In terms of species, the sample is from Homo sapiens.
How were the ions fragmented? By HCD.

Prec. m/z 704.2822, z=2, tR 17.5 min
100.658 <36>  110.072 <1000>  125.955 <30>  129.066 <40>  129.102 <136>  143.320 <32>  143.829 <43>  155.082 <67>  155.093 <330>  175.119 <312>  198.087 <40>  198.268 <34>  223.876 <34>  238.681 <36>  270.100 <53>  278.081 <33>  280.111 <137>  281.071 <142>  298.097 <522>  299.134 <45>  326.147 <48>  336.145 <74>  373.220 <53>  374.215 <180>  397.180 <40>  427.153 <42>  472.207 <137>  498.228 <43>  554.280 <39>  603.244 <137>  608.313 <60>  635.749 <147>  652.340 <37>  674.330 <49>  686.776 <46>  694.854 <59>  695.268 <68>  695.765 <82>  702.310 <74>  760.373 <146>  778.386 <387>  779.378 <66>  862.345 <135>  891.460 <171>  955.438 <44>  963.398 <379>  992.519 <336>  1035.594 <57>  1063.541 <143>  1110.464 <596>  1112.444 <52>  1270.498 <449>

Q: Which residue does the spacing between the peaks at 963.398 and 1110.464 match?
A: Taking the difference yields 147.066, in agreement with phenylalanine (F), residue mass 147.068.

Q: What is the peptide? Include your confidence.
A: HC[Carbamidomethyl]FTC[Carbamidomethyl]VMC[Carbamidomethyl]HR
Assignment confidence: secure, 99%

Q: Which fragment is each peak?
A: 175.12 (y1); 472.21 (y3); 603.24 (y4); 702.31 (y5); 862.35 (y6); 963.40 (y7); 1110.46 (y8); 1270.50 (y9); 635.75 (y9^2); 298.10 (b2); 427.15 (b3-18); 270.10 (a2); 695.27 (precursor-18^2); 695.77 (precursor-17^2); 110.07 (immonium H)

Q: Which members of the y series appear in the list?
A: y1, y3, y4, y5, y6, y7, y8 and y9.

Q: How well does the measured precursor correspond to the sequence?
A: Theoretical m/z 704.2805; mass error +2.4 ppm.

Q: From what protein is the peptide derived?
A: Lipoma-preferred partner (LPP, Q93052), residues 498 to 507.

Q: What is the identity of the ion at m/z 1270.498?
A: m/z 1270.498 is labelled y9, which refers to the last 9 residues (CFTCVMCHR), charge 1+.